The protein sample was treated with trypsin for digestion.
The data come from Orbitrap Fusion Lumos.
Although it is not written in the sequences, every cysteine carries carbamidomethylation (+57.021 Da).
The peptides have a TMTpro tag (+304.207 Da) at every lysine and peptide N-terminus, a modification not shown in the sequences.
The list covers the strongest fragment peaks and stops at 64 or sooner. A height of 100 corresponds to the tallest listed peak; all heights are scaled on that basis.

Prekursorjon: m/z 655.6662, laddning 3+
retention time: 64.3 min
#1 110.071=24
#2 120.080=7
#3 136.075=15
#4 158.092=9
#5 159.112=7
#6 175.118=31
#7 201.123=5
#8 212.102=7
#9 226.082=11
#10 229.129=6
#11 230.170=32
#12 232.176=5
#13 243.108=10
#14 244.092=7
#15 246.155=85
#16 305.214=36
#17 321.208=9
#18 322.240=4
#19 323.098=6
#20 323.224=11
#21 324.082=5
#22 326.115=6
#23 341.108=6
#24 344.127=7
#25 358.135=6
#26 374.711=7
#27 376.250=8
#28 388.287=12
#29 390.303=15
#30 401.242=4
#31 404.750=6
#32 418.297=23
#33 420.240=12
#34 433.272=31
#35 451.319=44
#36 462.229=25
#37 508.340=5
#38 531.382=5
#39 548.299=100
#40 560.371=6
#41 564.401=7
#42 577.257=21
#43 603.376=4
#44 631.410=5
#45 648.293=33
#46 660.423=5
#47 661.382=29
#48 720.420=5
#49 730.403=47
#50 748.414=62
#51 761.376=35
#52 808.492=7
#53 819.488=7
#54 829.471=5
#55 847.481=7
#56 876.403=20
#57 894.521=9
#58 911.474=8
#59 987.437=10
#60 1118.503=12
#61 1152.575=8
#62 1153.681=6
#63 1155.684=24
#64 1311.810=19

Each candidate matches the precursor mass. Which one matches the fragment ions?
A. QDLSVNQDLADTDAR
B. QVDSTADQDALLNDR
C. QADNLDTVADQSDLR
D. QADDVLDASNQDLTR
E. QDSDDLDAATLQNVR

The answer is A.

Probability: 99%
Fragment assignments: 175.118 [y1], 246.155 [y2], 462.229 [y4], 577.257 [y5], 648.293 [y6], 761.376 [y7], 876.403 [y8], 1118.503 [y10], 433.272 [b1], 548.299 [b2], 661.382 [b3], 748.414 [b4], 847.481 [b5], 158.092 [y1-17], 229.129 [y2-17], 987.437 [y9-17], 730.403 [b4-18], 829.471 [b5-18], 720.420 [a4], 819.488 [a5], 201.123 [int. LS], 243.108 [int. NQ], 244.092 [int. QD], 358.135 [int. NQD], 305.214 [intact tag]